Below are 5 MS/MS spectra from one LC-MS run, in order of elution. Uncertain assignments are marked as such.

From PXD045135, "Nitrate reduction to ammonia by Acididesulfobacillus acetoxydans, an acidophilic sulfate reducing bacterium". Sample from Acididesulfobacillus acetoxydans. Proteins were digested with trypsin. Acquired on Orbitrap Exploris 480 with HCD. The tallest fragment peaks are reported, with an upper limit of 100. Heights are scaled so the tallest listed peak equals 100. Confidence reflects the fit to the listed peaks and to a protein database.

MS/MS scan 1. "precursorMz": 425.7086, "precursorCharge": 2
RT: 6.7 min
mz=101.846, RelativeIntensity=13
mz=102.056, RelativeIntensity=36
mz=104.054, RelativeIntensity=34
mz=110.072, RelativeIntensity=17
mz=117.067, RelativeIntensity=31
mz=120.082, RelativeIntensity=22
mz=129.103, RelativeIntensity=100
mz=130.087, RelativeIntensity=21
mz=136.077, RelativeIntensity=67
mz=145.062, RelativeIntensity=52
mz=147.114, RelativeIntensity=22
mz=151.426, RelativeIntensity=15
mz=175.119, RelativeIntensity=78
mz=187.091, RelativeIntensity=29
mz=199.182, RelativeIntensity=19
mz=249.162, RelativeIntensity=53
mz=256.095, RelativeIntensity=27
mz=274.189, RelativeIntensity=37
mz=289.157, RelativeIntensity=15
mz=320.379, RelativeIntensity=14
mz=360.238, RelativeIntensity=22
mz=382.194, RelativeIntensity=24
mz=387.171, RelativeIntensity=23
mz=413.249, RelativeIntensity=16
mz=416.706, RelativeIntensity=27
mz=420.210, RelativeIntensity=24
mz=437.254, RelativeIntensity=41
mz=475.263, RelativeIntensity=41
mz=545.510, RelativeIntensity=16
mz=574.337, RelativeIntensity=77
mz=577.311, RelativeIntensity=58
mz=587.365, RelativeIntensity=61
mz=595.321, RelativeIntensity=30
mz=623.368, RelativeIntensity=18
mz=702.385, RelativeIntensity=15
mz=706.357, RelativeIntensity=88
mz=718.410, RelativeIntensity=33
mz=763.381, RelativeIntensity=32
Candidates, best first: {"SGEGT(-h2o)YVR": "75%", "SGE(-h2o)GTYVR": "15%"}
Same sequence; the site is what is uncertain.
From protein: GntR bacterial regulatory protein HTH signature (DEACI_2580, A0A8S0WGP5) | Organism: Acididesulfobacillus acetoxydans | Measured neutral mass: 849.403 Da
Peak labels under the best match:
y6 706.36
y1 175.12
imm. Y 136.08
y5 577.31
b2 145.06
y3 437.25
y2 274.19
imm. E 102.06
y7 763.38
a2 117.07
prec-H2O 2+ 416.71
b3-H2O 256.10
y7 2+ 382.19
y5 2+ 289.16

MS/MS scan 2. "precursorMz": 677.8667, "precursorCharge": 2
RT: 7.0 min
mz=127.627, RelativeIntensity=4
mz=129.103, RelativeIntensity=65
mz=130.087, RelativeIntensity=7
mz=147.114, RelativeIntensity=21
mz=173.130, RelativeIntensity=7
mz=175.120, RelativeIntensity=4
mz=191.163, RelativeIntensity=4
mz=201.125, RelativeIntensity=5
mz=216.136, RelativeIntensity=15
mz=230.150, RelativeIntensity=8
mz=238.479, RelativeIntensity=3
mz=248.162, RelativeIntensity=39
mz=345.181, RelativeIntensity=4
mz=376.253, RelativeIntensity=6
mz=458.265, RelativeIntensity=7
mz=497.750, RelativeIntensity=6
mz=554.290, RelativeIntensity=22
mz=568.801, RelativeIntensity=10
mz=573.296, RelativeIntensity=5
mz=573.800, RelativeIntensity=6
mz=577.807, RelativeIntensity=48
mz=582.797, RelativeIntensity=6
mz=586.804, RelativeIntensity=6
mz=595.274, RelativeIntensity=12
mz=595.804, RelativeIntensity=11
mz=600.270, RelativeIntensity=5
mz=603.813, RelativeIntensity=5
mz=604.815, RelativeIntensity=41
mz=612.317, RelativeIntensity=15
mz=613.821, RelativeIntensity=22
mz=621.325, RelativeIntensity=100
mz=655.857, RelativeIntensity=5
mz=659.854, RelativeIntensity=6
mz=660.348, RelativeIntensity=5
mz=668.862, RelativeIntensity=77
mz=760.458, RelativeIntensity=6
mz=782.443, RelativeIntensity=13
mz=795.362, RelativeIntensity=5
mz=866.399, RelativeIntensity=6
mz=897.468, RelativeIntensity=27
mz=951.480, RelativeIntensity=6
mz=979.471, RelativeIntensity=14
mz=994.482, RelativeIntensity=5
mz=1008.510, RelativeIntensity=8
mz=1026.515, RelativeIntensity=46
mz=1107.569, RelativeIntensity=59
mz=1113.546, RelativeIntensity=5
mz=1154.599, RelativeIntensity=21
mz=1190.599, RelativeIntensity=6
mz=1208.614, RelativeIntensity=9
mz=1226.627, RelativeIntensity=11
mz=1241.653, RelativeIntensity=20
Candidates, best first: {"ISKEDAEALKTK + a sodium ion in place of a proton (+21.982 Da) (site open)": "90%"}
From protein: Large ribosomal subunit protein bL12 (rplL, A0A8S0WEH6) | Organism: Acididesulfobacillus acetoxydans | Measured neutral mass: 1353.719 Da
Peak labels:
y11 2+ 621.33
prec-H2O 2+ 668.86
y1-H2O 129.10
b10 1107.57
y10 2+ 577.81
y9 1026.52
b11 2+ 604.82
y2 248.16
y8 897.47
b10 2+ 554.29
y10 1154.60
y1 147.11
y11 1241.65
int SK 216.14
y11-H2O 2+ 612.32
b9 979.47
b5 595.27
b11-H2O 2+ 595.80
y10-H2O 2+ 568.80
b11 1208.61
y2-H2O 230.15
y9-H2O 1008.51
b4 458.27
a2 173.13
y1-NH3 130.09
y7 760.46
b11-H2O 1190.60
a9 951.48
b8 866.40
y3 376.25
b2 201.13
b7 795.36
int SKE 345.18

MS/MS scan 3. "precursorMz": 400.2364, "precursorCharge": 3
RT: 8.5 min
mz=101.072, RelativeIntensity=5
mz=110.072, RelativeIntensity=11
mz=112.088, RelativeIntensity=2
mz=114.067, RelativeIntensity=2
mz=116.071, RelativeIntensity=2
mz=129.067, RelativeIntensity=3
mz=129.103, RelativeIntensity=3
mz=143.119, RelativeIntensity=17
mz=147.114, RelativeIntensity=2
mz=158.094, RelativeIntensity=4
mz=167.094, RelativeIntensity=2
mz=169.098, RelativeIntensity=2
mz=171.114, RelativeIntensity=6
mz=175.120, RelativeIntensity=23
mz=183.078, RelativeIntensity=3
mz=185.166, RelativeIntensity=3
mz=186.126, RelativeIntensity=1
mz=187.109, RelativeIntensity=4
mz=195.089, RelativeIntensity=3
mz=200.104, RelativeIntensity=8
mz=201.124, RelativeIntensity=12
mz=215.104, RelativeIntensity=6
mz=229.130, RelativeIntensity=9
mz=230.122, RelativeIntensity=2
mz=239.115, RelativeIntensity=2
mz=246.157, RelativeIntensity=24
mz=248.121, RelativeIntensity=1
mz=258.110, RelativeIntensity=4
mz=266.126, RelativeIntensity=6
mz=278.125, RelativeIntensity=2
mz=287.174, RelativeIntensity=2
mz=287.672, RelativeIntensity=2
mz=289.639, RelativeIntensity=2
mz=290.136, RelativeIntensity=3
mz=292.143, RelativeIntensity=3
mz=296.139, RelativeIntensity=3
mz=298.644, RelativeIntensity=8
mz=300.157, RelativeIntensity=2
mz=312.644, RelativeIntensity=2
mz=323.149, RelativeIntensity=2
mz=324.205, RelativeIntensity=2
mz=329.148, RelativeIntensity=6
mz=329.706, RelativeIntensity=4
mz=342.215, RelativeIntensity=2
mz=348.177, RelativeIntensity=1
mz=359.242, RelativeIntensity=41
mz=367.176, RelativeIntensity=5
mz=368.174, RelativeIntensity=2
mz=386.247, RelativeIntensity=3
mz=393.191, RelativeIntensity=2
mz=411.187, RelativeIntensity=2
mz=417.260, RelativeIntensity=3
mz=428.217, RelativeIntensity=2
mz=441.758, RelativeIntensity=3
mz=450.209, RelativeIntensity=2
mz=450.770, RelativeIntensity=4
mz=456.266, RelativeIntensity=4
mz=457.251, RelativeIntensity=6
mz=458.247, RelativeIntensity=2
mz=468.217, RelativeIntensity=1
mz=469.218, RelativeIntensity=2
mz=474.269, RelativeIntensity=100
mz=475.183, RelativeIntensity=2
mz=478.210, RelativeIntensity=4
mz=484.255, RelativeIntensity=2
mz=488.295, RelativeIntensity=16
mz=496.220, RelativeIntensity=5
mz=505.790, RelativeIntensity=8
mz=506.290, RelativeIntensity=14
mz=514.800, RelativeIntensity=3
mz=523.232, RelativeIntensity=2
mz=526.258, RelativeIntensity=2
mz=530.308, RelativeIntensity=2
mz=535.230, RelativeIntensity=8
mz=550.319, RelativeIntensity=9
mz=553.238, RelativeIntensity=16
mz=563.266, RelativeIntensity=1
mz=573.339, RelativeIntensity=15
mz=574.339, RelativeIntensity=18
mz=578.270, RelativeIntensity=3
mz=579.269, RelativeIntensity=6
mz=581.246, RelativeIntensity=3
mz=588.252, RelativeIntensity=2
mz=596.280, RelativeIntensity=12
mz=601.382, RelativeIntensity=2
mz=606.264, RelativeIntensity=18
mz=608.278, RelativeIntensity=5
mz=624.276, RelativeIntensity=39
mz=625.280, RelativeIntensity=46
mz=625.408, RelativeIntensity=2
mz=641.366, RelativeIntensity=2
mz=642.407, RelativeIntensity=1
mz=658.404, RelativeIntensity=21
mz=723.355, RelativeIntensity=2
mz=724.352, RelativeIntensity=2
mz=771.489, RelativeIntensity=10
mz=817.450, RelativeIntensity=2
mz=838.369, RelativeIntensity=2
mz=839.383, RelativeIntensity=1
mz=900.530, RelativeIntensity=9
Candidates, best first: {"VAQEIGIANRK": "99%"}
From protein: Small acid-soluble spore protein, alpha/beta-type, conserved site (DEACI_0850, A0A8S0X0S5) | Organism: Acididesulfobacillus acetoxydans | Measured neutral mass: 1197.687 Da
Peak labels:
y6 658.40
a2 143.12
y4 488.30
y9-NH3 2+ 506.29
y7 771.49
y10 2+ 550.32
y8 900.53
y9-H2O 2+ 505.79
b2 171.11
imm. Q 101.07
y6 2+ 329.71
y8 2+ 450.77
y7 2+ 386.25
y9 2+ 514.80
y3 417.26
y1-H2O 129.10
y5 601.38
b4-NH3 411.19
b4 428.22
y1 147.11
imm. R-NH3 112.09

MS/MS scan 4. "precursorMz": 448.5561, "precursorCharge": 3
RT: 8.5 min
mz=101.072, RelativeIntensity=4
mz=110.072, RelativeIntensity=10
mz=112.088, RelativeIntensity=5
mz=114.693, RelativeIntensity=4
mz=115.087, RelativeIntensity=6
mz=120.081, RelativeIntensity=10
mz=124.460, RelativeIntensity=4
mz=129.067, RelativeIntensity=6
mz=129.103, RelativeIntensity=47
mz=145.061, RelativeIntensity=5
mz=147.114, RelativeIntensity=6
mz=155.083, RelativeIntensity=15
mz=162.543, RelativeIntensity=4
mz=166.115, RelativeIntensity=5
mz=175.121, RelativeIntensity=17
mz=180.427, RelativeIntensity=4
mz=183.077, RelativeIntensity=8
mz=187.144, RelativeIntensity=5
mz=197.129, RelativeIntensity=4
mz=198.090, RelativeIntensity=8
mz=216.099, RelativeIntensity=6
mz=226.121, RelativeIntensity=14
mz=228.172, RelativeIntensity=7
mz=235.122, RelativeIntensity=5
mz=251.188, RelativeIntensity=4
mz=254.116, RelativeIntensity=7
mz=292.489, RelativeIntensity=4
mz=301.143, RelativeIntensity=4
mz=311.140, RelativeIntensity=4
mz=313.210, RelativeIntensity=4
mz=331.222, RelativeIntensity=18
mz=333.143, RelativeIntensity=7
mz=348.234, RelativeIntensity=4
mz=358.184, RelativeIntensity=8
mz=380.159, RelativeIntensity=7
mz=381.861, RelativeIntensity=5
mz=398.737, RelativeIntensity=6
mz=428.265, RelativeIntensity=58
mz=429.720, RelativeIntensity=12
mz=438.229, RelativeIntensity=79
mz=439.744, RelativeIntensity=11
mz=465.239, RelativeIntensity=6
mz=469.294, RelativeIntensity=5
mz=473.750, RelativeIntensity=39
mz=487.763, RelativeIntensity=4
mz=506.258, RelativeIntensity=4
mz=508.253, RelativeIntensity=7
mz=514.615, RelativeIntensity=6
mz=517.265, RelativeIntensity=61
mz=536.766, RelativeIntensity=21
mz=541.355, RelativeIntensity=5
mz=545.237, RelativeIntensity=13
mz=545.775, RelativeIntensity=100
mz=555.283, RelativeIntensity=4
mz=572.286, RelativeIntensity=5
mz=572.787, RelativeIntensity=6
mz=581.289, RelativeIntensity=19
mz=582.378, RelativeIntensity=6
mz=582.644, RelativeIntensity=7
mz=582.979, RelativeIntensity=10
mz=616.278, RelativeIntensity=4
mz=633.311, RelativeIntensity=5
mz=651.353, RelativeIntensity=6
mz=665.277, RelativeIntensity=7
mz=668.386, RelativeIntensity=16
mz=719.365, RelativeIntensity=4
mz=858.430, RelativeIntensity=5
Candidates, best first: {"(pyro)-EAAGSAPQFGDRR": "70%", "anything else": "30%"}
Measured neutral mass: 1342.646 Da
Peak labels:
y10 2+ 545.78
y7 2+ 438.23
y9 2+ 517.27
y8 2+ 473.75
y10-H2O 2+ 536.77
y11 2+ 581.29
y2 331.22
y1 175.12
a2 155.08
a3 226.12
int PQFGD 545.24
y7-NH3 2+ 429.72
imm. F 120.08
int AGS-H2O 198.09
b2 183.08
b3 254.12
y9-H2O 2+ 508.25
b5-H2O 380.16
y8-NH3 2+ 465.24
y11-NH3 2+ 572.79
int AGS 216.10
int AG 129.07
y7-NH3 858.43
y2 2+ 166.12
y11-H2O 2+ 572.29
y5-NH3 633.31
int GS 145.06
imm. R-NH3 112.09
imm. Q 101.07
y2-H2O 313.21
b4 311.14

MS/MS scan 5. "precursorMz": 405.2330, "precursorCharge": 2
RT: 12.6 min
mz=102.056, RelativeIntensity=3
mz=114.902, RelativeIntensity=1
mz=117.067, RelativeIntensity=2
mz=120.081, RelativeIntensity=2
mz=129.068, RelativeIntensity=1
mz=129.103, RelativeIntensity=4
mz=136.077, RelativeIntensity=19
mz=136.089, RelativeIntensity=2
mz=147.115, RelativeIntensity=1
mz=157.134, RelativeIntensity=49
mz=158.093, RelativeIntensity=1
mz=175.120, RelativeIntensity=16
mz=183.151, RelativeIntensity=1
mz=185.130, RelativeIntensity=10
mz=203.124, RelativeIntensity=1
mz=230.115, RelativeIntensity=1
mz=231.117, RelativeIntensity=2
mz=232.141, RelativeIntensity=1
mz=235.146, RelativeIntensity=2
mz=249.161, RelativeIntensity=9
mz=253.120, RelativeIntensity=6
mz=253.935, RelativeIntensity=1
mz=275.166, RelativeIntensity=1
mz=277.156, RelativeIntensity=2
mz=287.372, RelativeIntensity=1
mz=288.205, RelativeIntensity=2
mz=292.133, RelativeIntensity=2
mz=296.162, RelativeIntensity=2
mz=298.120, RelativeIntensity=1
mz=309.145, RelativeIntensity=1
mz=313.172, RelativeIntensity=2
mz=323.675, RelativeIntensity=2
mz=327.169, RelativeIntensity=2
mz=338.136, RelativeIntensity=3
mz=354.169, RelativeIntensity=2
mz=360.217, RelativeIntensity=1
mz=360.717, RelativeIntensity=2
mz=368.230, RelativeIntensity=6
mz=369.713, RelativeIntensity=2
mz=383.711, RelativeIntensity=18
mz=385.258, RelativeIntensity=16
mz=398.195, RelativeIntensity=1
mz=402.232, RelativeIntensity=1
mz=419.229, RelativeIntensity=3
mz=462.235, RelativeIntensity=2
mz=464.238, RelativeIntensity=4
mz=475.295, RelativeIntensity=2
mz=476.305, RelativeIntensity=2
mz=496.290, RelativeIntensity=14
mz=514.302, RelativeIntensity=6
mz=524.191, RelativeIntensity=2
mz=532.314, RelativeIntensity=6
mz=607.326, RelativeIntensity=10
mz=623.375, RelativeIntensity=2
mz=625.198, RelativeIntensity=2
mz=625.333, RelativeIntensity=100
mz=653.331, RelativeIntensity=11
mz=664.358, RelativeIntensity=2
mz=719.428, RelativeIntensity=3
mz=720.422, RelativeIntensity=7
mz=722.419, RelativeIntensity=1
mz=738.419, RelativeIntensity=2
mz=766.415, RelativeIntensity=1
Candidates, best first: {"ALE(-h2o)EPLR": "85%", "ALEE(-h2o)PLR": "5%"}
Same sequence; the site is what is uncertain.
From protein: Chaperonin GroEL (groEL, A0A8S0XW11) | Organism: Acididesulfobacillus acetoxydans | Measured neutral mass: 808.451 Da
Peak labels under the best match:
y5 625.33
a2 157.13
y3 385.26
y1 175.12
y4-H2O 496.29
b2 185.13
y5-H2O 607.33
y3-NH3 368.23
y4 514.30
imm. E 102.06
int E(-h2o)EP 338.14
y6 738.42
y5 2+ 313.17
y6 2+ 369.71
int LE(-h2o)E 354.17
y2 288.21
b3 296.16
y1-NH3 158.09